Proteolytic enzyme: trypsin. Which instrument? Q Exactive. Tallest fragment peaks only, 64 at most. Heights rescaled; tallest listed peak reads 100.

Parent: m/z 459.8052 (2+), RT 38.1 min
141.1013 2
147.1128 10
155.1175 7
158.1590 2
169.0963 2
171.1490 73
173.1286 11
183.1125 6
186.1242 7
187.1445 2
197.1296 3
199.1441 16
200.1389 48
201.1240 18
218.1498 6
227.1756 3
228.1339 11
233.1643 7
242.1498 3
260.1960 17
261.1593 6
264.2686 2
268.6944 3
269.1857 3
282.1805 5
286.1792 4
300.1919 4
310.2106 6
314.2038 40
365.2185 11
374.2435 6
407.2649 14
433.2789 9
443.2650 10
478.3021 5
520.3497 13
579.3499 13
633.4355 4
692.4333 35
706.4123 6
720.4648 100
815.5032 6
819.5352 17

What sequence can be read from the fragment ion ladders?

The uncharged mass of the precursor at m/z 459.8052 (2+) is 917.596 Da.

With water plus a proton (19.018) as the starting point, the y ladder from the C-terminus reads:
y1 147.1128: +128.0950 = K
y2 260.1960: +113.0832 = L/I
y3 407.2649: +147.0689 = F
y4 520.3497: +113.0848 = L/I
y5 633.4355: +113.0858 = L/I
y6 720.4648: +87.0293 = S
y7 819.5352: +99.0704 = V
Interval from the last y ion to the full peptide (MH+): 99.07 = V

b ladder, starting at 1.007 for a proton, read from the N-terminus:
b2 199.1441: +198.1368 = perhaps V + V
b3 286.1792: +87.0351 = S

The peptide assignment is VVSLLFIK, for which the calculated mass is 917.595 Da. Note that the steps do not separate L from I.

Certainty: 99%
Explained peaks: {"y1": 147.1128, "y2": 260.1960, "y3": 407.2649, "y4": 520.3497, "y5": 633.4355, "y6": 720.4648, "y7": 819.5352, "b2": 199.1441, "b3": 286.1792, "a2": 171.1490, "int SL-CO": 173.1286, "int SL-H2O": 183.1125, "int SL": 201.1240, "int LL": 227.1756, "int LF-CO": 233.1643, "int LF": 261.1593, "int VSL-H2O": 282.1805, "int VSL": 300.1919, "int LLF": 374.2435}